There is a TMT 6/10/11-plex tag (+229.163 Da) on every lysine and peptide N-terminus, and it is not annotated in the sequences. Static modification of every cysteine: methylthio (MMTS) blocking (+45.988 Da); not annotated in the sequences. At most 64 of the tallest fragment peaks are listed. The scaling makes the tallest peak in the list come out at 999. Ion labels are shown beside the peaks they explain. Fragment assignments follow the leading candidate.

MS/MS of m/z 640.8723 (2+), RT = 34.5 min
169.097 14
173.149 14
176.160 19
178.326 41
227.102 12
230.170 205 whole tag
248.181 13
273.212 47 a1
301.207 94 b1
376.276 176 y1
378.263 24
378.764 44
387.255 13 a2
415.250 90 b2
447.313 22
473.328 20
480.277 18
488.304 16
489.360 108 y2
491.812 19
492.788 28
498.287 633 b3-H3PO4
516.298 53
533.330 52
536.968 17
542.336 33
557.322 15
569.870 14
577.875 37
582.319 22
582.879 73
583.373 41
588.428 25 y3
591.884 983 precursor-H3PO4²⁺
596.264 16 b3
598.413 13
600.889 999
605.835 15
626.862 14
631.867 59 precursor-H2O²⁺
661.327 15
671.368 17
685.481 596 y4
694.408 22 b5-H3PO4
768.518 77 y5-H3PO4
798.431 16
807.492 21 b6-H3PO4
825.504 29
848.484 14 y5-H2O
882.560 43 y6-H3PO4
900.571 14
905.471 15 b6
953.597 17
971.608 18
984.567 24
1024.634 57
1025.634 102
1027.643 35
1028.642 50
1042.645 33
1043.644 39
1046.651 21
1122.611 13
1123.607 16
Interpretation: ANT[Phospho]PVLK, probability 0.99
Modifications: phosphorylation on T3
Molecular formula: C49[13C]8H100N11[15N]2O17P
Precursor mass error: -0.5 ppm
Cleavages seen: 6 of 6
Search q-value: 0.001
Organism: Mus musculus
Neutral mass: 1279.730 Da
Order not shown by the fragments: none

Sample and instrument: The biological material was derived from Mus musculus. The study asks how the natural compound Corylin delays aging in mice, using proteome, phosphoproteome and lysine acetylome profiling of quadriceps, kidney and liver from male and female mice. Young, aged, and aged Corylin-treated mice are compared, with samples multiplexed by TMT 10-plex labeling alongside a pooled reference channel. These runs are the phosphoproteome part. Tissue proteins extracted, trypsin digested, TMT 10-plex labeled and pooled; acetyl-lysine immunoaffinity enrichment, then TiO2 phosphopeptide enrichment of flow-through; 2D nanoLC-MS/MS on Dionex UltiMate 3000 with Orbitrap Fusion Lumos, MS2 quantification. Proteins were cut into peptides with trypsin. Instrument of acquisition: Orbitrap Fusion Lumos.